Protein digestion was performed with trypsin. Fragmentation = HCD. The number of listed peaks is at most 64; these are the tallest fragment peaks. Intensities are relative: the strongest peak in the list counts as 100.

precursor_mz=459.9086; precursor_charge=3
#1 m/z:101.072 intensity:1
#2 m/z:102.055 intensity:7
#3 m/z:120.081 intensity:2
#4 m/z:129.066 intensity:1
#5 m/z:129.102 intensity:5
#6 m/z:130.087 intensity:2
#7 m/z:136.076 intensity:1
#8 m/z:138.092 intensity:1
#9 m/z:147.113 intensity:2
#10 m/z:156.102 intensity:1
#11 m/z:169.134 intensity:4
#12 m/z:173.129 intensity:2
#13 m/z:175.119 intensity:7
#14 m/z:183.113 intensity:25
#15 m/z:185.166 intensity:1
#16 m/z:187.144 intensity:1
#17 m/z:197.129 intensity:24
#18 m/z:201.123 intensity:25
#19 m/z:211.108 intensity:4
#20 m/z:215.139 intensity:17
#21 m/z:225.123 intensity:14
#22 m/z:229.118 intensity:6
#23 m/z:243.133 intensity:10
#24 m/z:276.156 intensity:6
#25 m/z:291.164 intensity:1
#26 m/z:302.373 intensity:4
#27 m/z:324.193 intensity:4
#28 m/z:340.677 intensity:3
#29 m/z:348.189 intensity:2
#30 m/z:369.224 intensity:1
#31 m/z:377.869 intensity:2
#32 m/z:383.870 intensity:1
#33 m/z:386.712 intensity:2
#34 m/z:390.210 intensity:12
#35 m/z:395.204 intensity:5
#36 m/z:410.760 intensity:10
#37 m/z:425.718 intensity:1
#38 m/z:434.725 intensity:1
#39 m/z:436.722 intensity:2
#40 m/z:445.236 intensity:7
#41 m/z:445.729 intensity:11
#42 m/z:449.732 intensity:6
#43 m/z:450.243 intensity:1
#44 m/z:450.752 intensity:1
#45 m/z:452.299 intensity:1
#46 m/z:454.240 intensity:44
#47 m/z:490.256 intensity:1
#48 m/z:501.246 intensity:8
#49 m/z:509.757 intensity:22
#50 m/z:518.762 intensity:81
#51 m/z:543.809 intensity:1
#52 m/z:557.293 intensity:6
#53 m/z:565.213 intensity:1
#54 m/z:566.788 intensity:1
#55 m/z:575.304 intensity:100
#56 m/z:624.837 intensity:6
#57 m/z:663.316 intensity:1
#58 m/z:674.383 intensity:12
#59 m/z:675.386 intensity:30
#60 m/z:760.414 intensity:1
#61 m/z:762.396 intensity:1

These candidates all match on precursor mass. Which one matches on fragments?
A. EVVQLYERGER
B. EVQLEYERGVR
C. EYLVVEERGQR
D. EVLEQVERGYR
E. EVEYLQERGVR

D, that is, EVLEQVERGYR. Tally of matched b and y ions: 4 for A, 5 for B, 3 for C, 10 for D and 4 for E.

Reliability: very high, 99%
Peak assignments:
immonium Q: 101.07
a1: 102.06
immonium Y: 136.08
y1: 175.12
a2: 201.12
b2-H2O: 211.11
int. LE-CO: 215.14
int. LE-H2O: 225.12
b2: 229.12
int. LE: 243.13
y4^2+: 276.16
b3-H2O: 324.19
y5^2+: 340.68
y9^3+: 383.87
y6^2+: 390.21
y3: 395.20
y7-H2O^2+: 445.24
y7-NH3^2+: 445.73
y7^2+: 454.24
y8-H2O^2+: 509.76
y8^2+: 518.76
y9-NH3^2+: 566.79
y9^2+: 575.30
y10^2+: 624.84
y5-NH3: 663.32
y6-NH3: 762.40